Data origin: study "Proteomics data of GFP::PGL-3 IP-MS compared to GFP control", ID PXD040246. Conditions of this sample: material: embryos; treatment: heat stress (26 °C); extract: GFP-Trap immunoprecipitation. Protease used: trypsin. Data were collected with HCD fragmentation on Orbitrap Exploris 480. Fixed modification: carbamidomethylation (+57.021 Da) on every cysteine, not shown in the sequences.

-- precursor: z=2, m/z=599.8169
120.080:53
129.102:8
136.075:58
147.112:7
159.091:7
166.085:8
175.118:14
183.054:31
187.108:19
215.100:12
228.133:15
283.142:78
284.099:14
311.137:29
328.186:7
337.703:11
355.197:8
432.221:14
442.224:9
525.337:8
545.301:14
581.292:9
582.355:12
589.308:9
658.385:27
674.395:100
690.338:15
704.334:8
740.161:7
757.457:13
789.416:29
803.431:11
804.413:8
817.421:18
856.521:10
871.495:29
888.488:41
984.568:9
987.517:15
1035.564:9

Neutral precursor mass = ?
(m/z − 1.00728) × 2 = 1197.619 Da.

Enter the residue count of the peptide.
10 residues.

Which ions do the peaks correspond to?
y1 +R at 175.118, y6 at 674.395, y6 2+ at 337.703, y7 +D at 789.416, y8 +V at 888.488, y9 +F at 1035.564, b2 +YF at 311.137, a2 at 283.142, internal VD-CO at 187.108, internal VD at 215.100, Imm-F at 120.080, Imm-Y at 136.075

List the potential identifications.
YFVDPAIFAR
Est. probability: 0.99

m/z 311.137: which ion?
Assignment for m/z 311.137: b2, i.e. the first 2 residues (YF), charge 1+.

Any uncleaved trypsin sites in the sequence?
Missed sites: 0.

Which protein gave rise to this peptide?
BTB domain-containing protein (C37C3.9, Q22917), residues 65 to 74.

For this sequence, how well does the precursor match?
We calculate m/z 599.8164, so the error is +0.8 ppm.